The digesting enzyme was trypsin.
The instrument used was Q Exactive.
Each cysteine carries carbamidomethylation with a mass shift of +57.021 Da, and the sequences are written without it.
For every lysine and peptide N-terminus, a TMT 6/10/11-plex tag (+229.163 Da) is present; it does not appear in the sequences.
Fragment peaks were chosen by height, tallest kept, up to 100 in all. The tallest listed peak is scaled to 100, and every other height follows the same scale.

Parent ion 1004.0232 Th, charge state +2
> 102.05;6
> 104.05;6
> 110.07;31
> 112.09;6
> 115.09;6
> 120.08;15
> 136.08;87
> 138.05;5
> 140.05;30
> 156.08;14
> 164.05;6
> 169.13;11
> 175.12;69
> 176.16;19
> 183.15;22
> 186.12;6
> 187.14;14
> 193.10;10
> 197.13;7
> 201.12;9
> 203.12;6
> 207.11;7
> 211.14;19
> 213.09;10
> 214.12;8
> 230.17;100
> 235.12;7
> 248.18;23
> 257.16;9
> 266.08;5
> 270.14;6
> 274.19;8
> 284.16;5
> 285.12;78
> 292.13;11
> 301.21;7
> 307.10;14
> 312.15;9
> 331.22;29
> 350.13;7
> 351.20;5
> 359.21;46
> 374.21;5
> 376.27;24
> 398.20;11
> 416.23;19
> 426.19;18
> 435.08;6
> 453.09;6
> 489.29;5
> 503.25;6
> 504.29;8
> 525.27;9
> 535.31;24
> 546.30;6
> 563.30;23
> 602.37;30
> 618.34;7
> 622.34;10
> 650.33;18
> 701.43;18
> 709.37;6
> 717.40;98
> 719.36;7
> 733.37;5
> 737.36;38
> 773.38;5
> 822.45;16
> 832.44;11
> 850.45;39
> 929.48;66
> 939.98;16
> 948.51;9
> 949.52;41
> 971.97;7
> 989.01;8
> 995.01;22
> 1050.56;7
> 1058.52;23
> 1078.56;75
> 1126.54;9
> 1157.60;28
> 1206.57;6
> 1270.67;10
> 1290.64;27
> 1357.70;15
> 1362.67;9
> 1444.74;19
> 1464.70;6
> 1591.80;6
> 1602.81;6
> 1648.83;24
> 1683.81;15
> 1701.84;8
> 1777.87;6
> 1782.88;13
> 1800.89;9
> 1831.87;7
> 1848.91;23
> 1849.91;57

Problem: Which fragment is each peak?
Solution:
230.17 tag ion
717.40 y6
1078.56 b8
175.12 y1
929.48 y8
359.21 b1
949.52 b7
850.45 b6
737.36 b5
331.22 a1
1157.60 y10
1290.64 b10
535.31 a3
1648.83 y15
1058.52 y9
563.30 b3
995.01 p-H2O++
1444.74 y13
416.23 b2
650.33 b4
426.19 int(PDVN)
822.45 a6
1357.70 y12
120.08 immonium F
832.44 y7
292.13 int(GFS)
213.09 int(PD)
1270.67 y11
622.34 a4
312.15 int(PDV)
525.27 int(PDVNV)
201.12 int(SL)
257.16 y2-NH3
214.12 int(VN)
274.19 y2
504.29 y4
1050.56 a8
618.34 y5
719.36 b5-H2O
1602.81 b13
112.09 immonium R-NH3
709.37 a5
102.05 immonium E
186.12 int(VN-CO)
104.05 immonium M
1591.80 y14

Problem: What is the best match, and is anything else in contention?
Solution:
- EGFSSLVEPDVNVMVR (almost certain)